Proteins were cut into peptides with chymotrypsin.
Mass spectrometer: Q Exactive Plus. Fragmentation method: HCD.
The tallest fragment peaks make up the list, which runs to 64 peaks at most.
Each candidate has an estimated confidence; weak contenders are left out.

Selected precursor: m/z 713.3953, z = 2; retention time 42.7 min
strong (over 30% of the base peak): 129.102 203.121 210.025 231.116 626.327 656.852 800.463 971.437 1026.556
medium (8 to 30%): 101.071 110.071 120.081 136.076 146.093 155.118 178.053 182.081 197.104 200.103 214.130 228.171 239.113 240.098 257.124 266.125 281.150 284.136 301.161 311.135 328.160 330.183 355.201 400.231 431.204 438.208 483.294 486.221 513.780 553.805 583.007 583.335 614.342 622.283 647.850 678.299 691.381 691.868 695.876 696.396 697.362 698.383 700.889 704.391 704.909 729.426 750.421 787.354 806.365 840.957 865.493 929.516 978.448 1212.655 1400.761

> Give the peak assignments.
y(7)	729.426
y(8)	800.463
y(9)	929.516
y(10)	1026.556
y(10)(2+)	513.780
y(12)	1212.655
b(2)	214.130
b(3)	301.161
b(4)	400.231
b(6)	626.327
b(7)	697.362
b(11)(2+)	553.805
b(13)(2+)	647.850
b(2)-NH3	197.104
b(3)-NH3	284.136
precursor-H2O(2+)	704.391

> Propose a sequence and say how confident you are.
GRSVPEAPVGRSTL
Confidence: confident

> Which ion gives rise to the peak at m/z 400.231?
That's b(4) at m/z 400.231, in other words the first 4 residues (GRSV), charge 1+.

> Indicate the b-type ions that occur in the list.
b2, b3, b4, b6, b7, b11 and b13.